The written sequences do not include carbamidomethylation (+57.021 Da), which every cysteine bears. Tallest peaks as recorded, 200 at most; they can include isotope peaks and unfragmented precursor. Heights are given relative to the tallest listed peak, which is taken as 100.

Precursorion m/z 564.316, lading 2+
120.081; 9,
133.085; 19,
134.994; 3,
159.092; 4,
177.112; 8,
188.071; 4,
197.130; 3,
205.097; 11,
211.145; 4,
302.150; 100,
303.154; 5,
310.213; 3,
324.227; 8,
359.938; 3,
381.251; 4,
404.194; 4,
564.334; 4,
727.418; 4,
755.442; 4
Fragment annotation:
- imm(F), 120.081
- imm(W), 159.092
- b2, 197.130
- y1, 205.097
- internal PL, 211.145
- y2, 302.150
- y2 isotope, 303.154
- b3, 310.213
- internal PLI, 324.227
- internal PLIG, 381.251
- b8, 755.442
Top candidate: VPLIGFAGAPW
Assignment confidence: 99%
Elemental formula: C57H82N12O12
Calculated mass: 1126.6175 Da
Bonds covered: 5 of 10
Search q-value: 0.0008
From protein: Uroporphyrinogen decarboxylase (UROD, P06132)
Neutral mass: 1126.617 Da
Stretches of unproven order: V1-P2, I4-G8

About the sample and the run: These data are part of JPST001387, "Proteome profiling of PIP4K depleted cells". The biological material was derived from Homo sapiens. Recorded for this sample: strain: U2OS; material: cells. Enzyme used for proteolysis: trypsin. Instrument of acquisition: Q Exactive.